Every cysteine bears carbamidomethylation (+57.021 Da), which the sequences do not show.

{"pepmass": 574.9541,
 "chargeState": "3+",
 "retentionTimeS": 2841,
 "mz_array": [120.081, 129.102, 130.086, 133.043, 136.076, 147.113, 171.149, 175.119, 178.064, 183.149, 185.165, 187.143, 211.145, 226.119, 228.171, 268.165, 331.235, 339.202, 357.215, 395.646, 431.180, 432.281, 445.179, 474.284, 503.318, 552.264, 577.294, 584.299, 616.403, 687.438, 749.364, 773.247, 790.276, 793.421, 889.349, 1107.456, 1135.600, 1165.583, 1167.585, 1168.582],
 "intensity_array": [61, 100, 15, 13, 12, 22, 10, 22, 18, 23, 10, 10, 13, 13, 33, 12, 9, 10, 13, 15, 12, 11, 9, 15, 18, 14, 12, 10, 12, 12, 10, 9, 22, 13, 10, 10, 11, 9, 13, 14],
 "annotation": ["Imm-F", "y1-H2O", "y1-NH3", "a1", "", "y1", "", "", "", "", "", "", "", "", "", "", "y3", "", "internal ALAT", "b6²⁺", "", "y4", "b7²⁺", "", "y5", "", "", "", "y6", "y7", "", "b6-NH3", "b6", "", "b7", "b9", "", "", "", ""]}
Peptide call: CQDDRDVFALATAIK
Match confidence: high, 99%
Other contenders: n/a
PTMs: only the fixed ones | Elemental formula: C73H119N21O25S | Error: -0.1 ppm | Explained intensity: 53% | Bond coverage: 8 of 14 | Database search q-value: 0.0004 | Protein: Meiosis-specific coiled-coil domain-containing protein MEIOC (Meioc, A2AG06)

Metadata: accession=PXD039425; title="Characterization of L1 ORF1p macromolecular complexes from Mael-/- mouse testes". The sample is from Mus musculus. Conditions of this sample: strain: C57BL/6; material: testis extract; genotype: Mael knockout; time: 3 months of age; treatment: anti-ORF1p immunoprecipitation; extract: 300 mM KCl wash; rnase treatment: none. Protease for the digest: trypsin. Fragmentation by HCD; spectra measured on Q Exactive.